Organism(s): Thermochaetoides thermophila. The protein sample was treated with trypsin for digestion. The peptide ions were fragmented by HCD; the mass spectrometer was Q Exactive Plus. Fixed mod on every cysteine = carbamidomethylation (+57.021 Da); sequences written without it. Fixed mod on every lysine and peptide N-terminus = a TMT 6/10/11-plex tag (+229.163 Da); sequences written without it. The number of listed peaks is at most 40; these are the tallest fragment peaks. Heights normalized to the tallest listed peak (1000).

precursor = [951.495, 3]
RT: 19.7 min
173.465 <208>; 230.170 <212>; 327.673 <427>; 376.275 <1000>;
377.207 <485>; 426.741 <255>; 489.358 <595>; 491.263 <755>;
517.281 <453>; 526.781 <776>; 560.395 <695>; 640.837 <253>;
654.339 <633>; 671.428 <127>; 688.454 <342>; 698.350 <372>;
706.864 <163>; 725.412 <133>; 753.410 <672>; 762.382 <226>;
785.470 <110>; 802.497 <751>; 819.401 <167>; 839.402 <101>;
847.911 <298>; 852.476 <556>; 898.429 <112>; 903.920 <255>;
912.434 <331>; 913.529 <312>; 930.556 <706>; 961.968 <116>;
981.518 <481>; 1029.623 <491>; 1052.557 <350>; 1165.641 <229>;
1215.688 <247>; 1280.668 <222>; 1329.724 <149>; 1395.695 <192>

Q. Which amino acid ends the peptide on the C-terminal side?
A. K, that is, lysine.

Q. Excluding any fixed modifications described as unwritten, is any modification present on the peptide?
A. No modification to report.

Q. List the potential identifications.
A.
  TADHVVEALDDQNGEVQNQAIK (99%)

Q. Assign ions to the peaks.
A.
376.28	y1+
489.36	y2+
560.40	y3+
688.45	y4+
802.50	y5+
930.56	y6+
1029.62	y7+
1215.69	y9+
1329.72	y10+
517.28	b3+
654.34	b4+
327.67	b4++
753.41	b5+
377.21	b5++
852.48	b6+
426.74	b6++
981.52	b7+
491.26	b7++
1052.56	b8+
526.78	b8++
1165.64	b9+
1280.67	b10+
640.84	b10++
1395.70	b11+
698.35	b11++
762.38	b12++
819.40	b13++
847.91	b14++
912.43	b15++
961.97	b16++
671.43	y4-NH3+
785.47	y5-NH3+
913.53	y6-NH3+
839.40	b14-NH3++
903.92	b15-NH3++
725.41	a5+
230.17	intact tag

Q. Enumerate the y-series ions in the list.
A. y1, y2, y3, y4, y5, y6, y7, y9 and y10.

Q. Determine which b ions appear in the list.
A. b3, b4, b5, b6, b7, b8, b9, b10, b11, b12, b13, b14, b15 and b16.

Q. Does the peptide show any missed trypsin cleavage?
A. No missed sites.